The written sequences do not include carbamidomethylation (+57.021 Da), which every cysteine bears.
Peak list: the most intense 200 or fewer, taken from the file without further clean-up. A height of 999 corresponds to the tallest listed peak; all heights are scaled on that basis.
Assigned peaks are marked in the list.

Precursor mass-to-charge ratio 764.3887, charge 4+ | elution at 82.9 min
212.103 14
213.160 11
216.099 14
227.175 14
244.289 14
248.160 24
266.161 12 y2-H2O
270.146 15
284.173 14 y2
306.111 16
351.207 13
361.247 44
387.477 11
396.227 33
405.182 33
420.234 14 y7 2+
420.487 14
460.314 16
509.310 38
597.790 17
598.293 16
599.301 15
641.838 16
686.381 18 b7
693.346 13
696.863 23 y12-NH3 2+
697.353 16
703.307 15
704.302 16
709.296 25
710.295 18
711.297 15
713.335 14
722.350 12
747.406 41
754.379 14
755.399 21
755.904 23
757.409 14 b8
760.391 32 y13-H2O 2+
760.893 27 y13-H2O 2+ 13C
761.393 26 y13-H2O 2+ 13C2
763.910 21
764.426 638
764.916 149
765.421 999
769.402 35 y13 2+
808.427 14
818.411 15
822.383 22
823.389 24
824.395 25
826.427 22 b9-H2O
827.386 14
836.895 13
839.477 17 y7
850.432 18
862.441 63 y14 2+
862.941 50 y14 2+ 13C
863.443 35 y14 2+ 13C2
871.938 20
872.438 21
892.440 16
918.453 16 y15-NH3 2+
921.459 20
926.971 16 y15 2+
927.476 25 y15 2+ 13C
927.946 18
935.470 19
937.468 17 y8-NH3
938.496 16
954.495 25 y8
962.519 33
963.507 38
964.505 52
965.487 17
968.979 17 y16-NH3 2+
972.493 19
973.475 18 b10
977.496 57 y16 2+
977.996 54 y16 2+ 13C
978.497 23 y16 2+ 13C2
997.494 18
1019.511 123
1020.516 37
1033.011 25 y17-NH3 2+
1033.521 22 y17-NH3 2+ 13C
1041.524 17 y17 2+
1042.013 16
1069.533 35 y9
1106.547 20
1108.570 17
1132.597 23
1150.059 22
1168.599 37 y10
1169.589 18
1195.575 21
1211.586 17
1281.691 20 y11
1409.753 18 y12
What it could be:
1. LALSSVDASEQTEWQQLVDDAKENLHK 0.99
Chemical formula: C131H208N36O48
Precursor error: +10.3 ppm
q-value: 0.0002
Taxon: Homo sapiens

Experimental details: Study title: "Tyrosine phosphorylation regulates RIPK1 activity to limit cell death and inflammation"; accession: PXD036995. Derived from Homo sapiens. Proteins were proteolysed with trypsin. Acquisition: HCD on Orbitrap Fusion.